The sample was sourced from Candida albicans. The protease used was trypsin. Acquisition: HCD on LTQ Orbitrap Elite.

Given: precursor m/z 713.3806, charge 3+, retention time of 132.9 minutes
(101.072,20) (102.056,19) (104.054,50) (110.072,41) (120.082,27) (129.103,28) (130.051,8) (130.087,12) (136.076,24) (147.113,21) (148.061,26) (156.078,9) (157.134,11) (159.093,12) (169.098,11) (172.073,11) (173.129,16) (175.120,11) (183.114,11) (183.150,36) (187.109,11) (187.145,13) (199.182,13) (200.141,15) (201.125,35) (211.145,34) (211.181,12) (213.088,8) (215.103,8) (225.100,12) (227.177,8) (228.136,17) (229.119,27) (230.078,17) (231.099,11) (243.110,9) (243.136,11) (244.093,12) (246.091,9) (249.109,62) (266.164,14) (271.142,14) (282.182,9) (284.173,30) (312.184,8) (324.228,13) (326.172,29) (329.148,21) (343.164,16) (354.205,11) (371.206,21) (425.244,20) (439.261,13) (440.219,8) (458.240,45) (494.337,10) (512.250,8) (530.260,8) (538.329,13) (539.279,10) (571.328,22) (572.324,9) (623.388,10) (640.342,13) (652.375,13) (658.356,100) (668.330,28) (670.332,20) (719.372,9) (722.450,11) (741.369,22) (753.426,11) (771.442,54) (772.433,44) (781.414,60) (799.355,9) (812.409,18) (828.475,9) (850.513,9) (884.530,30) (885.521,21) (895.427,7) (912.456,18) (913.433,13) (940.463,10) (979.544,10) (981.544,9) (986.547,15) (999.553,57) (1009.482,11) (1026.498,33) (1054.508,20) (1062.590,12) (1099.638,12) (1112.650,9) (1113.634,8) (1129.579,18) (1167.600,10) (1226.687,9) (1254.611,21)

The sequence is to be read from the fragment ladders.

Precursor at m/z 713.3806 and 3+, hence neutral mass 2137.120 Da.

In the y series, reading runs from the C-terminus and begins at water plus a proton (19.018):
y1 147.113: +128.095 = K
y2 284.173: +137.060 = H
y3 371.206: +87.033 = S
y4 458.240: +87.034 = S
y5 571.328: +113.088 = L/I
y6 658.356: +87.028 = S
y7 771.442: +113.086 = L/I
y8 884.530: +113.088 = L/I
y9 999.553: +115.023 = D
y10 1112.650: +113.097 = L/I
y11 1226.687: +114.037 = N
Going from the last y ion to the whole peptide (MH+): 911.44 = residues left unassigned

b-ion ladder, read starting at the N-terminus, from a single proton (1.007):
b2 211.145: +210.138 = a gap (could be L/I + P, in either order)
b3 324.228: +113.083 = L/I
b4 439.261: +115.033 = D
b5 538.329: +99.068 = V
b6 652.375: +114.046 = N
b7 781.414: +129.039 = E
b8 912.456: +131.042 = M
b9 1026.498: +114.042 = N
b11 1254.611: +228.113 = a gap (could be D + L/I, or E + V, or M + P, in either order)

So far the sequence reads <210.138>LDVNEMNLDLLSLSSHK, with masses in place of the unread parts. L is written for L/I.

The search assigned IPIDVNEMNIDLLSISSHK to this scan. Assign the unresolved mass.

210.138: IP, 210.137 by calculation
The whole peptide comes to 2137.109 Da, against 2137.120 measured.

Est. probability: 0.90
Competing matches: PIIDVNEMNIDLLSISSHK, probability 0.05
Marked peaks (first sequence): 102.056 is immonium E | 104.054 is immonium M | 110.072 is immonium H | 129.103 is y1-H2O+ | 130.087 is y1-NH3+ | 147.113 is y1+ | 173.129 is int LS-CO | 183.114 is int LS-H2O | 183.150 is a2+ | 187.109 is int DV-CO | 199.182 is int LL-CO | 200.141 is int NI-CO | 201.125 is int LS | 211.145 is b2+ | 215.103 is int DV | 225.100 is int SH | 227.177 is int LL | 228.136 is int NI | 229.119 is int ID | 244.093 is int NE | 246.091 is int MN | 266.164 is y2-H2O+ | 284.173 is y2+ | 324.228 is b3+ | 326.172 is int PID | 329.148 is int DVN | 343.164 is int VNE | 371.206 is y3+ | 425.244 is int PIDV | 439.261 is b4+ | 458.240 is y4+ | 538.329 is b5+ | 571.328 is y5+ | 640.342 is y6-H2O+ | 652.375 is b6+ | 658.356 is y6+ | 668.330 is int PIDVNE | 753.426 is y7-H2O+ | 771.442 is y7+ | 781.414 is b7+ | 884.530 is y8+ | 895.427 is b8-NH3+ | 912.456 is b8+ | 981.544 is y9-H2O+ | 999.553 is y9+ | 1009.482 is b9-NH3+ | 1026.498 is b9+ | 1112.650 is y10+ | 1226.687 is y11+ | 1254.611 is b11+